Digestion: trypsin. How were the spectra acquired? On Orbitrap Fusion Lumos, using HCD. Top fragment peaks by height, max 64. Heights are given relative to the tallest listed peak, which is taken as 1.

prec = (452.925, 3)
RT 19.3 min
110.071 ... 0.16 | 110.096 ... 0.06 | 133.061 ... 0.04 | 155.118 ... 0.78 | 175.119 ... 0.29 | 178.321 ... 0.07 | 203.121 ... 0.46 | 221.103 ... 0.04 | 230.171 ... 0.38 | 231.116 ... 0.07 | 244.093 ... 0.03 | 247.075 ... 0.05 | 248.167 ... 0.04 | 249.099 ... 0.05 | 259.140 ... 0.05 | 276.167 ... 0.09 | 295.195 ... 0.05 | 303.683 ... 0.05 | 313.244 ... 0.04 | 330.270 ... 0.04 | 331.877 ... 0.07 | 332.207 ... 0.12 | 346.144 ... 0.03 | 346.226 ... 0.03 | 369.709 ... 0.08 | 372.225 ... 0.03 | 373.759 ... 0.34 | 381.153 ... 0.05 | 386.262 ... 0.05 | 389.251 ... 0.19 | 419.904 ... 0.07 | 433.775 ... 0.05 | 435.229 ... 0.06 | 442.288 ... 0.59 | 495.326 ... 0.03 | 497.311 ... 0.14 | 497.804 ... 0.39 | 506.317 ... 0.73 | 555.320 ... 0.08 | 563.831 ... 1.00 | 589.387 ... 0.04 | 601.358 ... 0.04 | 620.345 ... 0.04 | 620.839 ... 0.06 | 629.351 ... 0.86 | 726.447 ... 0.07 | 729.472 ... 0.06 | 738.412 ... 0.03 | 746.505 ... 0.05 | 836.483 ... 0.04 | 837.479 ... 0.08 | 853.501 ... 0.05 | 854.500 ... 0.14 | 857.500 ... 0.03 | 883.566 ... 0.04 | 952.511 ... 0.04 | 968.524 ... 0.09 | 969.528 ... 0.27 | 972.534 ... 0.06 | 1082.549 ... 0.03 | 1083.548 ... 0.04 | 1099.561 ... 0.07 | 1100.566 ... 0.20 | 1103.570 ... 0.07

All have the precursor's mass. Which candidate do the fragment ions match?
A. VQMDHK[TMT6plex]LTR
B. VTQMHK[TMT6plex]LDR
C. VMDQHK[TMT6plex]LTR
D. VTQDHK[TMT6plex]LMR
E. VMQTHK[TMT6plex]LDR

Answer: C (VMDQHK[TMT6plex]LTR). Matched b and y ions per candidate: 9 for A, 2 for B, 13 for C, 2 for D and 4 for E.

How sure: firm, 99%
Peak labels: 175.119 -> y1, 276.167 -> y2, 389.251 -> y3, 746.505 -> y4, 373.759 -> y4²⁺, 883.566 -> y5, 442.288 -> y5²⁺, 506.317 -> y6²⁺, 563.831 -> y7²⁺, 629.351 -> y8²⁺, 419.904 -> y8³⁺, 231.116 -> b2, 346.144 -> b3, 968.524 -> b6, 259.140 -> y2-NH3, 372.225 -> y3-NH3, 433.775 -> y5-NH3²⁺, 497.311 -> y6-H2O²⁺, 497.804 -> y6-NH3²⁺, 555.320 -> y7-NH3²⁺, 620.345 -> y8-H2O²⁺, 620.839 -> y8-NH3²⁺, 203.121 -> a2, 244.093 -> internal DQ, 247.075 -> internal MD, 381.153 -> internal DQH, 495.326 -> internal HK[TMT6plex], 738.412 -> internal DQHK[TMT6plex], 110.071 -> imm H, 230.171 -> cleaved tag